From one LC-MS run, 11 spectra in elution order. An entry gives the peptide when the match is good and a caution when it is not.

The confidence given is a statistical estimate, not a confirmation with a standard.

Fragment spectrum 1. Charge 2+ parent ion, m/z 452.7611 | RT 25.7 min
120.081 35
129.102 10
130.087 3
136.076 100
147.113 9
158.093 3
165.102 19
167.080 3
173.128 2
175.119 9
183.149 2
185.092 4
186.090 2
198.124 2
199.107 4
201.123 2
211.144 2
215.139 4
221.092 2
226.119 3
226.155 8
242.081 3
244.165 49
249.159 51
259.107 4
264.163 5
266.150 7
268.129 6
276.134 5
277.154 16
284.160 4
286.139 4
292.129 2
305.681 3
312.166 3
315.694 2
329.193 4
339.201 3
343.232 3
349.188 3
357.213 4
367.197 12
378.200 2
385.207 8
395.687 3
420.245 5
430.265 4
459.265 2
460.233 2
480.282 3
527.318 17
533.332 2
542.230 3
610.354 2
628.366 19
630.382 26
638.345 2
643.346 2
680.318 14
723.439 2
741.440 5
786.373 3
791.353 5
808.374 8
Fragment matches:
147.11,y1 +K
244.17,y2 +P
343.23,y3 +V
430.27,y4 +S
527.32,y5 +P
264.16,y5++
628.37,y6 +T
277.15,b2 +YL
378.20,b3 +T
129.10,y1-H2O
130.09,y1-NH3
226.16,y2-H2O
610.35,y6-H2O
305.68,y6-H2O++
723.44,y7-H2O
643.35,b6-H2O
249.16,a2
167.08,PS-H2O internal
185.09,PS internal
199.11,TP internal
215.14,LT internal
266.15,PSV-H2O internal
268.13,TPS-H2O internal
284.16,PSV internal
286.14,TPS internal
385.21,TPSV internal
136.08,imm Y
Likeliest peptide: YLTPSVPK
Est. probability: 0.99
Error: +1.2 ppm

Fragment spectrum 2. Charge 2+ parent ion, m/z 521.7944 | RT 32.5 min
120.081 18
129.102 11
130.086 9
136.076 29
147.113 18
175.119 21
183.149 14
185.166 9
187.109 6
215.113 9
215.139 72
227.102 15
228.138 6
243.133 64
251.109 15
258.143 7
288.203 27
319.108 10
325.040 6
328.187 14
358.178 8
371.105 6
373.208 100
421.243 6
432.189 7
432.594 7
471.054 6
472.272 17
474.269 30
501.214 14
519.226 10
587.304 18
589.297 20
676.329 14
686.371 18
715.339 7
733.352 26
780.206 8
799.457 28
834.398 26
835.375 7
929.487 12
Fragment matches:
147.11,y1 +K
373.21,y3 +PE
472.27,y4 +V
587.30,y5 +D
686.37,y6 +V
799.46,y7 +L
243.13,b2 +LE
129.10,y1-H2O
130.09,y1-NH3
258.14,y2-H2O
215.14,a2
227.10,PE internal
328.19,LVD internal
Likeliest peptide: LELVDVPEK picked at isotope +1
Est. probability: 0.99

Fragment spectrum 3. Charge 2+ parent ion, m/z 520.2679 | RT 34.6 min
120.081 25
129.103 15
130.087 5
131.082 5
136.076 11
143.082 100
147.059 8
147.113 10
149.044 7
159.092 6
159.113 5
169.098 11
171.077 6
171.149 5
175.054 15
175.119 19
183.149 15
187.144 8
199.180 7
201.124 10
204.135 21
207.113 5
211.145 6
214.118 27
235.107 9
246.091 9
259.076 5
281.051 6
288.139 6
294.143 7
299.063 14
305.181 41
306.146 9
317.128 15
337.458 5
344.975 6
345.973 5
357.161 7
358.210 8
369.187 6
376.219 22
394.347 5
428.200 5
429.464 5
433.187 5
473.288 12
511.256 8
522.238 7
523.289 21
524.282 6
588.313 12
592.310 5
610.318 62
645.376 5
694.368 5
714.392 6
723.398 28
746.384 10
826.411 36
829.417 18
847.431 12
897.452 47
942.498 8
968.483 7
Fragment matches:
147.11,y1 +K
204.14,y2 +G
305.18,y3 +T
376.22,y4 +A
523.29,y5 +F
610.32,y6 +S
723.40,y7 +I
826.41,y8 +C
897.45,y9 +A
968.48,y10 +A
143.08,b2 +AA
214.12,b3 +A
317.13,b4 +C
129.10,y1-H2O
130.09,y1-NH3
358.21,y4-H2O
592.31,y6-H2O
511.26,precursor-H2O++
147.06,AC-CO internal
175.05,AC internal
201.12,IS internal
207.11,SF-CO internal
235.11,SF internal
246.09,AAC internal
288.14,ACI internal
306.15,SFA internal
120.08,imm F
Likeliest peptide: AAACISFATGK
Est. probability: 0.99
Error: +4.3 ppm

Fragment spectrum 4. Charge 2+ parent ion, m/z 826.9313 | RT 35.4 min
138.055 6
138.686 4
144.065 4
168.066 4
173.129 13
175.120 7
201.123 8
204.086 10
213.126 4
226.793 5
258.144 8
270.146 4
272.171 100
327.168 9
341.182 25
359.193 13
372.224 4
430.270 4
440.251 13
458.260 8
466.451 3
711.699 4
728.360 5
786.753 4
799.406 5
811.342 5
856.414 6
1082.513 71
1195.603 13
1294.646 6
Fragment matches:
175.12,y1 +R
272.17,y2 +P
728.36,y6
799.41,y7 +A
856.41,y8 +G
1082.51,y10 +PE
1195.60,y11 +L
1294.65,y12 +V
201.12,b2 +SI
359.19,b4 +SA
458.26,b5 +V
270.15,b3-H2O
341.18,b4-H2O
440.25,b5-H2O
173.13,a2
430.27,a5
258.14,SAV internal
Likeliest peptide: SISAVLPEGAP[Oxidation]EVDPR
Est. probability: 0.70

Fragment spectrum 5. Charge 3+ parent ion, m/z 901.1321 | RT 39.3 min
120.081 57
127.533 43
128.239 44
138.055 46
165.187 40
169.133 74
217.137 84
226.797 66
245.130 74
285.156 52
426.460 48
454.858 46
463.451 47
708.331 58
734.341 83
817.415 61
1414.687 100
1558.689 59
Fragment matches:
734.34,y7
1414.69,y13
285.16,b3 +GNL
817.42,b9-NH3
Likeliest peptide: GNLAGPNPIPVQQPQDNLLNNQSSGK picked at isotope +1
Est. probability: 0.55

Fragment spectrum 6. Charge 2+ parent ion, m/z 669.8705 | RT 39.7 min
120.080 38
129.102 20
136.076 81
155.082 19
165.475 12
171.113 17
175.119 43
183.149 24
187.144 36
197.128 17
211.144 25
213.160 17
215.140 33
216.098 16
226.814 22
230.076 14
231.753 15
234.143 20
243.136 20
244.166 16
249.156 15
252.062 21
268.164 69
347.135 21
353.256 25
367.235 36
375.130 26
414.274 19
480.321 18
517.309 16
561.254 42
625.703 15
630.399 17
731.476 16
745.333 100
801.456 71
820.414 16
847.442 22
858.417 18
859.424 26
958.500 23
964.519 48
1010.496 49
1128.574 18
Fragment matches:
234.14,y2 +SK
561.25,y5 +PDD
745.33,y7 +PS
858.42,y8 +I
211.14,b2 +LP
268.16,b3 +G
480.32,b5 +IV
129.10,y1-H2O
183.15,a2
367.24,PGIV internal
859.42,y8 isotope
Likeliest peptide: LPGIVIPSPDDSK picked at isotope +1
Est. probability: 0.98

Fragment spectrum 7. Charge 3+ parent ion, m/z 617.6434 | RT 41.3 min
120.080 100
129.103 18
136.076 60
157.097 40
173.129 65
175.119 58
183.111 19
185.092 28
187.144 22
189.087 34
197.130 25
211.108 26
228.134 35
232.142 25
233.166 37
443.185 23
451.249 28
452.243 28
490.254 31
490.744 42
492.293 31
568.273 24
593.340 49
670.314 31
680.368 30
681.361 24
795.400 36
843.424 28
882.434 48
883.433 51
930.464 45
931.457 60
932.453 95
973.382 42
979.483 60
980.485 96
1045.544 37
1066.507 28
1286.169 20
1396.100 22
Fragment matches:
175.12,y1 +R
492.29,y4 +GLF
593.34,y5 +T
795.40,y7 +SD
882.43,y8 +S
979.48,y9 +P
1066.51,y10 +S
228.13,b2 +LN
670.31,b7
211.11,b2-NH3
120.08,imm F
883.43,y8 isotope
980.49,y9 isotope
Likeliest peptide: LNVGGNDISPSSDTGLFR picked at isotope +2
Est. probability: 0.99

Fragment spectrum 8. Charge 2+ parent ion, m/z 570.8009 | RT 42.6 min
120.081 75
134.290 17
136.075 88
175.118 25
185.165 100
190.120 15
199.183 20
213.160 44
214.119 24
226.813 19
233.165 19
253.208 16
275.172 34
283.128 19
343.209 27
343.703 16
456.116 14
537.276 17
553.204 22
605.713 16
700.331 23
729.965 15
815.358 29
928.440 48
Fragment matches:
275.17,y3 +AGK
700.33,y6 +YFD
815.36,y7 +D
928.44,y8 +L
213.16,b2 +VL
185.17,a2
120.08,imm F
136.08,imm Y
Likeliest peptide: VLLDYFDAGK
Est. probability: 0.99
Error: +0.9 ppm

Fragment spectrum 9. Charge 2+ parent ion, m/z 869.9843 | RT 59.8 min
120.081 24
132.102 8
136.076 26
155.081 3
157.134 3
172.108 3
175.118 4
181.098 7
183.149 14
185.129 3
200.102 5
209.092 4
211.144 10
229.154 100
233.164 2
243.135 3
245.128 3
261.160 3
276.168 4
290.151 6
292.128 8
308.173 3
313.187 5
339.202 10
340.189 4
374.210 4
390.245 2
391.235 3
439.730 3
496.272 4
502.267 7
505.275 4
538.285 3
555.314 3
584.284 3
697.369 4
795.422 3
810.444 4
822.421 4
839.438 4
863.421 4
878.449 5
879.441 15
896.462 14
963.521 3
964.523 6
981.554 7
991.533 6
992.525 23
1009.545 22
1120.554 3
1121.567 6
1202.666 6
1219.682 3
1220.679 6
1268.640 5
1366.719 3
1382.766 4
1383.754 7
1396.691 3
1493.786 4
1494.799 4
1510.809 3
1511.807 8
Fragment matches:
132.10,y1 +L
229.15,y2 +P
200.10,b2 +QA
313.19,b3 +L
555.31,b5 +LE
839.44,b7 +FH
896.46,b8 +G
1009.55,b9 +I
505.28,b9++
1219.68,b11 +PI
1510.81,b13 +YQ
211.14,y2-H2O
339.20,y3-H2O
340.19,y3-NH3
502.27,y4-H2O
538.29,b5-NH3
822.42,b7-NH3
878.45,b8-H2O
879.44,b8-NH3
439.73,b8-H2O++
991.53,b9-H2O
992.53,b9-NH3
496.27,b9-H2O++
1202.67,b11-NH3
1493.79,b13-NH3
795.42,b14-H2O++
172.11,a2
981.55,a9
157.13,AL-CO internal
185.13,AL internal
243.14,LE internal
292.13,YQ internal
308.17,HGI internal
374.21,PIY internal
120.08,imm F
136.08,imm Y
1494.80,b13-NH3 isotope
Likeliest peptide: QALLEFHGIPIYQPL
Est. probability: 0.99
Error: +5.0 ppm

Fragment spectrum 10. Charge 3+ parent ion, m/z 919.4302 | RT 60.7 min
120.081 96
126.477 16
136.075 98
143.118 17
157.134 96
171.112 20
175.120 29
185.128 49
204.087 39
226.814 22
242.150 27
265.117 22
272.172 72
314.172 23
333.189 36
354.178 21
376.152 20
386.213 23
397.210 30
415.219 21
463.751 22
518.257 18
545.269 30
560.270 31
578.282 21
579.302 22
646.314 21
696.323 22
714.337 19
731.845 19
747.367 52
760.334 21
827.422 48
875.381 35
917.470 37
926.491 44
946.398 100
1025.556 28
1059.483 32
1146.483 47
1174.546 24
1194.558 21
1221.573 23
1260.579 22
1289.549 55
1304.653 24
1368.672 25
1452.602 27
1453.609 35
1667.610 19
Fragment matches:
175.12,y1 +R
272.17,y2 +P
386.21,y3 +N
760.33,y6 +NEM
875.38,y7 +D
946.40,y8 +A
1059.48,y9 +I
1289.55,y11 +DD
1452.60,y12 +Y
714.34,b7
827.42,b8 +I
926.49,b9 +V
463.75,b9++
1025.56,b10 +V
696.32,b7-H2O
143.12,GL-CO internal
157.13,IA-CO internal
171.11,GL internal
185.13,IA internal
120.08,imm F
136.08,imm Y
1453.61,y12 isotope
Likeliest peptide: GGLKDENIVVFMYDDIADNEMNPR picked at isotope +1
Est. probability: 0.99

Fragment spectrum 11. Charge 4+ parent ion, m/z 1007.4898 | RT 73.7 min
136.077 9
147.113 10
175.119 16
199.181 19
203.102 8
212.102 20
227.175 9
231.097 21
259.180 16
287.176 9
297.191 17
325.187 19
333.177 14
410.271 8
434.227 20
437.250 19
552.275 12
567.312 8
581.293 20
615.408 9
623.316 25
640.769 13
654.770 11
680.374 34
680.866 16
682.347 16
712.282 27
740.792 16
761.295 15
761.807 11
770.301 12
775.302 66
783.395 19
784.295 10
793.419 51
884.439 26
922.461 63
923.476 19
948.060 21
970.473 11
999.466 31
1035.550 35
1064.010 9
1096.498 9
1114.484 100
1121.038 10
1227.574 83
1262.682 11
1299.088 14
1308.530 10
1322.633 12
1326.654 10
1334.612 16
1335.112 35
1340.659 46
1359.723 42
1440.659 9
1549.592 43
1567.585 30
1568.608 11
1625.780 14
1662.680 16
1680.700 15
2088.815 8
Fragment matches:
175.12,y1 +R
437.25,y3 +YV
552.28,y4 +D
623.32,y5 +A
793.42,y7 +GI
922.46,y8 +E
1035.55,y9 +I
1262.68,y12 +GGL
1359.72,y13 +P
680.37,y13++
1326.65,y24++
231.10,b2 +TE
1625.78,b14
970.47,b16++ +WQ
1121.04,b18++ +WN[Deamidated]
1299.09,b22++
1334.61,b23++ +A
203.10,a2
212.10,PGG internal
325.19,PGGL internal
567.31,PGGLIE internal
136.08,imm Y
1335.11,b23++ isotope
Likeliest peptide: TEITGVLYHEMTHIWQWN[Deamidated]GNGQAPGGLIEGIADYVR
Est. probability: 0.60
Could also be: TEITGVLYHEMTHIWQWNGN[Deamidated]GQAPGGLIEGIADYVR (0.20)
The fragments leave the site open.

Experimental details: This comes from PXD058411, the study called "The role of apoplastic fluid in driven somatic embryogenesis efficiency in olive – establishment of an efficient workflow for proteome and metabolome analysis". Sample species: Olea europaea subsp. europaea. Sample conditions: strain: cultivar Galega vulgar, embryogenic line; material: conditioned culture medium (secretome). Protease: trypsin. The peptides were measured on Orbitrap Exploris 240.